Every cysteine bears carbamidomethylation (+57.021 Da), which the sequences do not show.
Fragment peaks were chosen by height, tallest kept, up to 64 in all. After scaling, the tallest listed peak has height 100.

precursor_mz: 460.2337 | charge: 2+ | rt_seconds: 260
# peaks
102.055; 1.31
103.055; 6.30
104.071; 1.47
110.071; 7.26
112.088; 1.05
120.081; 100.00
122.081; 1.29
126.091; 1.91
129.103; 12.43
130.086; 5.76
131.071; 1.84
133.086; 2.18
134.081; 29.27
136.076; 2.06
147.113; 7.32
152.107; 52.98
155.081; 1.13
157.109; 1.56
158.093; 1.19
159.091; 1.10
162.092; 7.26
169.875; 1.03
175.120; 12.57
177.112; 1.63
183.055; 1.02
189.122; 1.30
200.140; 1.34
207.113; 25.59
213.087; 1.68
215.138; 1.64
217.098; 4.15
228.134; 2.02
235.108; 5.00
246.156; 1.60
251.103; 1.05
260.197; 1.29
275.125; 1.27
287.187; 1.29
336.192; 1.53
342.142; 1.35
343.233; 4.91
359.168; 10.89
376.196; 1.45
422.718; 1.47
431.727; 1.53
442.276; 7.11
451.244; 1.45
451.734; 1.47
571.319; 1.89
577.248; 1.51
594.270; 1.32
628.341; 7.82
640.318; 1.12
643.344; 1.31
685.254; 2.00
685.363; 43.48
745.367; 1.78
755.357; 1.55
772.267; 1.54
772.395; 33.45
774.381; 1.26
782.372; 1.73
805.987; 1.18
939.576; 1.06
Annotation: 175.120 (y1); 246.156 (y2); 442.276 (y3); 571.319 (y4); 628.341 (y5); 685.363 (y6); 772.395 (y7); 235.108 (b2); 157.109 (y1-H2O); 158.093 (y1-NH3); 217.098 (b2-H2O); 207.113 (a2); 102.055 (immonium E); 112.088 (immonium R-NH3); 120.081 (immonium F)
Ranking:
#1 FSGGEK[+68.0262]AR, probability 0.99
PTMs: crotonylation on K6
Calculated mass: 918.4559 Da
Precursor error: -3.3 ppm
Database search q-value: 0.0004

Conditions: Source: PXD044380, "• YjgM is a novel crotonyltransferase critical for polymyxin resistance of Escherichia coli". Organism: Escherichia coli. Sample details: material: whole-cell protein; genotype: wild type; extract: crotonyl-lysine peptide enrichment. Peptides were produced with trypsin as the protease. Note that the data were acquired on Q Exactive with HCD fragmentation.